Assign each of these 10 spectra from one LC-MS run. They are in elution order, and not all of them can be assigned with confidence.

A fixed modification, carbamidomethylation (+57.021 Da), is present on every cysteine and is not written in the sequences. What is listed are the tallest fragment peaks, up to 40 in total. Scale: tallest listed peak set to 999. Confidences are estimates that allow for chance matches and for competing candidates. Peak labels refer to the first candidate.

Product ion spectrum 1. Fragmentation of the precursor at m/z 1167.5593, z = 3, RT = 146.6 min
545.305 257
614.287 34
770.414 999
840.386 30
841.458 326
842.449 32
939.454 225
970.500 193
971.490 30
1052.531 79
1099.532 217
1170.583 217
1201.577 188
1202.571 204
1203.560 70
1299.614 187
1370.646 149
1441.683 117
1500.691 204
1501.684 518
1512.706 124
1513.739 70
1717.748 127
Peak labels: 545.305 [y5], 614.287 [b5], 770.414 [y7], 840.386 [b7], 841.458 [y8], 939.454 [b8], 970.500 [y9], 1052.531 [b9], 1099.532 [y10], 1170.583 [y11], 1299.614 [y12], 1370.646 [y13], 1441.683 [y14], 1500.691 [y28++], 1512.706 [y15]
Best candidate: LRDDNPEVLNNQSSYEIAAAEAEEAPQPTATR selected as M+1
Chance of being right: 85%
Alternative assignments: none in contention
Intensity explained: 73%
Backbone bonds with an ion: 15 of 31
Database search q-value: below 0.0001
Species: Pseudomonas putida
Observed mass: 3499.656 Da (M+1 peak)
Residues the ladder does not order: L1-D4, P6-E7, N10-I17, P26-Q27, P28-R32

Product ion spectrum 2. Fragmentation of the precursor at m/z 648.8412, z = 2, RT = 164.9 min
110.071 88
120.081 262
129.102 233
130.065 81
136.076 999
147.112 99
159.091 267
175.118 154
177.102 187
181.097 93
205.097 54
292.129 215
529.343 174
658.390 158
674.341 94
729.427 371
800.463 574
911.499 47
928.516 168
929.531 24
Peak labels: 120.081 [immonium F], 136.076 [immonium Y], 175.118 [y1], 177.102 [a2], 205.097 [b2], 292.129 [int. YQ], 529.343 [y5], 658.390 [y6], 729.427 [y7], 800.463 [y8], 911.499 [y9-NH3], 928.516 [y9]
Best candidate: GFYQAAEGALLR selected as M+1
Chance of being right: 99%
Alternative assignments: none in contention
Intensity explained: 77%
Backbone bonds with an ion: 7 of 11
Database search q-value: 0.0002
Species: Pseudomonas putida
Observed mass: 1295.668 Da (M+1 peak)
Residues the ladder does not order: G1-F2, G8-L11

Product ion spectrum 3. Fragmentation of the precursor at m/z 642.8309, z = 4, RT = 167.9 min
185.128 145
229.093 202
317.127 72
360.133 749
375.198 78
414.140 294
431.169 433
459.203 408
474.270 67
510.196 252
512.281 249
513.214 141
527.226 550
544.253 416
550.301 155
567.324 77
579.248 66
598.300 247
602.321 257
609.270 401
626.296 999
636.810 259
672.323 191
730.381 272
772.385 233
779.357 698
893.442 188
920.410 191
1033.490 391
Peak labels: 375.198 [y3], 474.270 [y4], 602.321 [y5], 636.810 [b11-H2O++], 672.323 [b12-H2O++], 730.381 [y6], 772.385 [b14-H2O++], 893.442 [y7]
Best candidate: VHWLTHETNATAISLYQQVAER selected as M+1
Chance of being right: 60%
Alternative assignments: none in contention
Observed mass: 2567.294 Da (M+1 peak)

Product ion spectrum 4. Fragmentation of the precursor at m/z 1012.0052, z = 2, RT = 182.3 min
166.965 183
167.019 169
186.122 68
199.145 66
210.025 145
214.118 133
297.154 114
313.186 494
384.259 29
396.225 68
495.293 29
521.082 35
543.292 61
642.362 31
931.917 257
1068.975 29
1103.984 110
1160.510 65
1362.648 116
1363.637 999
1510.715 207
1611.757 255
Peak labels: 186.122 [y2-H2O], 199.145 [b2], 214.118 [int. VN], 313.186 [b3], 495.293 [b5-H2O], 642.362 [b6-H2O], 1363.637 [y12], 1510.715 [y13], 1611.757 [y14]
Best candidate: VVNVTFPEDYQN[+0.9840]LDLAGK
Chance of being right: 60%
Alternative assignments: VVNVTFPEDYQ[+0.9840]NLDLAGK [25%]
The fragments leave the site open.
Species: Pseudomonas putida
Observed mass: 2021.996 Da

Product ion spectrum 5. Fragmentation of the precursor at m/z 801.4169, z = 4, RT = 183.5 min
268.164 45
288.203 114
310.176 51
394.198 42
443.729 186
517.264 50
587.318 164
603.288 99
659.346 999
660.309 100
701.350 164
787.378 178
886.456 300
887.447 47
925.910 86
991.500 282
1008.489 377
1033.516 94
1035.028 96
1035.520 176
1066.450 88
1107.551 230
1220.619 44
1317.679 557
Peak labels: 288.203 [y2], 394.198 [b7++], 443.729 [b8++], 517.264 [b9++], 587.318 [y5], 701.350 [y6], 787.378 [b7], 886.456 [b8], 991.500 [y17++], 1033.516 [b9], 1035.028 [y18++]
Best candidate: RHTSFSAVFVSPEIDDKVEIEINPSDLR selected as M+2
Chance of being right: 90%
Alternative assignments: none in contention
Intensity explained: 37%
Backbone bonds with an ion: 8 of 27
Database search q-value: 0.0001
Species: Pseudomonas putida
Observed mass: 3201.638 Da (M+2 peak)
Residues the ladder does not order: R1-A7, P12-I22, P24-D26, L27-R28

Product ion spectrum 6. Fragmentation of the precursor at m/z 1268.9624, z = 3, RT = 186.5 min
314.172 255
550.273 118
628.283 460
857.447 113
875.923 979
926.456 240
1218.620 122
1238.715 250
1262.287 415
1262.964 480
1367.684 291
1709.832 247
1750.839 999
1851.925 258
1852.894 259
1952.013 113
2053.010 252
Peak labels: 314.172 [b3], 550.273 [y5], 628.283 [y11++], 857.447 [y8], 875.923 [y16++], 926.456 [b18++], 1262.287 [p-NH3+++], 1367.684 [b13], 1750.839 [y16], 1851.925 [b18]
Best candidate: AELAPVEADRTVDLGGAWVTPGLIDCHTHAVFGGNR selected as M+3
Chance of being right: 60%
Alternative assignments: none in contention
Observed mass: 3803.865 Da (M+3 peak)

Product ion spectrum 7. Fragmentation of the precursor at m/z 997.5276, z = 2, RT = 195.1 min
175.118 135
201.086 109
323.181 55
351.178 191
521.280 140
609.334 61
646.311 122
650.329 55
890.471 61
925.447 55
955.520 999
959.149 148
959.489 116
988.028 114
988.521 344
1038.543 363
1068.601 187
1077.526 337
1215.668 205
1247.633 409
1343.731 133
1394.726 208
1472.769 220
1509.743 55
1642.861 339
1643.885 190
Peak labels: 175.118 [y1], 323.181 [a4], 351.178 [b4], 521.280 [b6], 646.311 [y6], 650.329 [b7], 890.471 [y16++], 925.447 [b9], 955.520 [y9], 988.028 [p-H2O++], 988.521 [p-NH3++], 1038.543 [b10], 1068.601 [y10], 1215.668 [y11], 1343.731 [y12], 1472.769 [y13], 1642.861 [y15]
Best candidate: GVGHGLEQFLPVIGEEGVR selected as M+1
Chance of being right: 85%
Alternative assignments: GVGHGLEQFLPVLGEEGVR selected as M+1 [15%]
Mass alone cannot separate the I and L versions.
Intensity explained: 69%
Backbone bonds with an ion: 9 of 18
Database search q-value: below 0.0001
Species: Pseudomonas putida
Observed mass: 1993.041 Da (M+1 peak)
Residues the ladder does not order: G1-G3, G5-L6, P11-I13, G14-V18

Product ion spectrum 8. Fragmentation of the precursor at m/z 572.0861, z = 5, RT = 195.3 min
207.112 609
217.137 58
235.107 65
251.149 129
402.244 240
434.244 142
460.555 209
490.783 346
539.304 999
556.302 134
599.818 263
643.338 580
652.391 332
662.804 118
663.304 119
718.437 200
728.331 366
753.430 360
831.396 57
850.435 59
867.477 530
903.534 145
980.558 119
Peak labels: 207.112 [a2], 235.107 [b2], 251.149 [int. LH], 402.244 [y3], 434.244 [y7++], 490.783 [y8++], 539.304 [y4], 556.302 [y9++], 599.818 [y10++], 643.338 [y11++], 652.391 [y5], 662.804 [b11++], 663.304 [b11++ iso1], 728.331 [b12++], 753.430 [y6], 867.477 [y7], 980.558 [y8]
Best candidate: AYLHHLDKCGEMLSSMLNTIHNLR selected as M+3
Chance of being right: 99%
Alternative assignments: none in contention
Intensity explained: 88%
Backbone bonds with an ion: 12 of 23
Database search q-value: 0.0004
Species: Pseudomonas putida
Observed mass: 2855.394 Da (M+3 peak)
Residues the ladder does not order: A1-Y2, L3-E11, N22-R24

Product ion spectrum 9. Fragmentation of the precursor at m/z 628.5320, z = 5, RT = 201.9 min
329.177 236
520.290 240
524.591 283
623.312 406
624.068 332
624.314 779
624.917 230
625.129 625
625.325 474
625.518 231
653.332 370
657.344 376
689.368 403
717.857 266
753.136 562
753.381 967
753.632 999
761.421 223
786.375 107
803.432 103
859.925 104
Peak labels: 329.177 [y5++], 520.290 [y4], 524.591 [y13+++], 624.917 [p-NH3^5], 653.332 [y11++], 657.344 [y5], 717.857 [y12++], 786.375 [y13++], 859.925 [y14++]
Best candidate: KPALLTHDEVTTLFHEFGHGLHHMLTR selected as M+1
Chance of being right: 60%
Alternative assignments: none in contention
Observed mass: 3137.624 Da (M+1 peak)

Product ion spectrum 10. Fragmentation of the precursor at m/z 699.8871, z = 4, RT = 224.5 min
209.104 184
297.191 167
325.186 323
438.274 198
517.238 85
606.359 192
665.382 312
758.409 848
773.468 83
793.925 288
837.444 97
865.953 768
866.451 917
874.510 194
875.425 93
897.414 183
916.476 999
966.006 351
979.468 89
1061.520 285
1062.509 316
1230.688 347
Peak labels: 325.186 [int. PAGV], 438.274 [int. PAGVL], 665.382 [y13++], 758.409 [y15++], 773.468 [y7], 793.925 [y16++], 837.444 [y17++], 865.953 [y18++], 866.451 [y18++ iso1], 874.510 [y8], 916.476 [y19++], 966.006 [y20++], 1230.688 [y12]
Best candidate: AGIPAGVLSVVTGSAGEVGGELTGNSLVRK selected as M+1
Chance of being right: 90%
Alternative assignments: none in contention
Intensity explained: 78%
Backbone bonds with an ion: 10 of 29
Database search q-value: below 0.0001
Species: Pseudomonas putida
Observed mass: 2795.519 Da (M+1 peak)
Residues the ladder does not order: A1-V10, G16-E17, G19-L22, G24-K30

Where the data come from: Sampled organism(s): Pseudomonas putida KT2440. Conditions of this sample: strain: PaW85 (KT2440 isogenic); material: whole cells; genotype: wild type; medium: M9 glucose + casamino acids; time: mid-log phase. Peptides were produced with trypsin as the protease. The mass spectrometer used for acquisition was LTQ Orbitrap XL.